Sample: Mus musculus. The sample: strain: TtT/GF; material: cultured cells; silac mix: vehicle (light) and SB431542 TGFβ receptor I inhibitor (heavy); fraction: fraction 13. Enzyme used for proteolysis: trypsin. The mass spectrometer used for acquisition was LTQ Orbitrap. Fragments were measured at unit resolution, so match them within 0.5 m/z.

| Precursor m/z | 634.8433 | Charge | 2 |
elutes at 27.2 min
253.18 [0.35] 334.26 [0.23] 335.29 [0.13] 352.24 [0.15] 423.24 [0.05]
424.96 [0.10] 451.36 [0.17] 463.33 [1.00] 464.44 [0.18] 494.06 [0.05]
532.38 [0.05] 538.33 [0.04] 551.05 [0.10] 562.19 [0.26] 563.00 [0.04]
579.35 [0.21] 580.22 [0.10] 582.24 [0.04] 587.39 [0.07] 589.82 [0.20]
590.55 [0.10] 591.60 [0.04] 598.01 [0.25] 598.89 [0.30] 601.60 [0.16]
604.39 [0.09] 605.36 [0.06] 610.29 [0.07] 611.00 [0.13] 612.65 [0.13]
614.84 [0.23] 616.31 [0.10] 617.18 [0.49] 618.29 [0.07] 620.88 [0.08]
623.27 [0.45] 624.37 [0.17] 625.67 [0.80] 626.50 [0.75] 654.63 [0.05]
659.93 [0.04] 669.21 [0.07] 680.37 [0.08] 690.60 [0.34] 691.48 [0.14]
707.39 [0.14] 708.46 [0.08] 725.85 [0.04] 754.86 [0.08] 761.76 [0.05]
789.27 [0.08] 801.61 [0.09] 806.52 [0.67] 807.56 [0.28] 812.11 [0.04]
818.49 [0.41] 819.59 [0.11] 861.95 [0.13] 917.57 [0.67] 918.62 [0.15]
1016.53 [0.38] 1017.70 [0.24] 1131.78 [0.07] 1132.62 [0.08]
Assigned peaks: 253.18 (b2+), 334.26 (b3-H2O+), 352.24 (b3+), 423.24 (a4+), 451.36 (b4+), 463.33 (y4+), 464.44 (y4+ M+1), 579.35 (b5+), 580.22 (b5+ M+1), 625.67 (precursor-H2O++), 690.60 (y7+), 691.48 (y7+ M+1), 707.39 (b7+), 708.46 (b7+ M+1), 806.52 (b8+), 807.56 (b8+ M+1), 818.49 (y8+), 819.59 (y8+ M+1), 917.57 (y9+), 918.62 (y9+ M+1), 1016.53 (y10+), 1017.70 (y10+ M+1), 1131.78 (y11+)
Matches:
1. HDVVQGAVPQGR[+6.0201] (0.99)
From protein: Small subunit processome component 20 homolog (Utp20, Q5XG71) | Taxon: Mus musculus | Order not fixed by the main ion series: G6-A7, P9-R12